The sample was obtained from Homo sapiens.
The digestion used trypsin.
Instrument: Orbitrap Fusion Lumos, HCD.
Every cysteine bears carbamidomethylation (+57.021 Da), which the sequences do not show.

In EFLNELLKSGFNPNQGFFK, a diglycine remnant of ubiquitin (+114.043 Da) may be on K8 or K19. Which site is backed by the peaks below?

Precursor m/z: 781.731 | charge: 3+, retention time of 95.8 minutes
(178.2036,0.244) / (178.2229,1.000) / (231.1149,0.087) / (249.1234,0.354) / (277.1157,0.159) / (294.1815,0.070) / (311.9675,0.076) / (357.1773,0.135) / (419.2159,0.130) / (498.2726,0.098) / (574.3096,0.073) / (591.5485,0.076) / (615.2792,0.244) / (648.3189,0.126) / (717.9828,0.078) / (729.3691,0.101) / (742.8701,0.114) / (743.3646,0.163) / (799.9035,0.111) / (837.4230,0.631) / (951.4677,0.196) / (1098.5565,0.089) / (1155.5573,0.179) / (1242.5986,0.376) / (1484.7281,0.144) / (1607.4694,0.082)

With the modification at K8, the peptide reads EFLNELLK[+114.0429]SGFNPNQGFFK. K8 accounts for y7 at 837.4230, y10 at 1155.5573 and y11 at 1242.5986, which K19 cannot do.

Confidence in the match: firm, 99%
Assignments:
ion	m/z
y7	837.4230
y11	1242.5986
a2	249.1234
b5-18	615.2792
y8	951.4677
y10	1155.5573
b2	277.1157
y12	1484.7281
internal LNE	357.1773
y7(2+)	419.2159
y12(2+)	742.8701
y4	498.2726
y9	1098.5565
y2	294.1815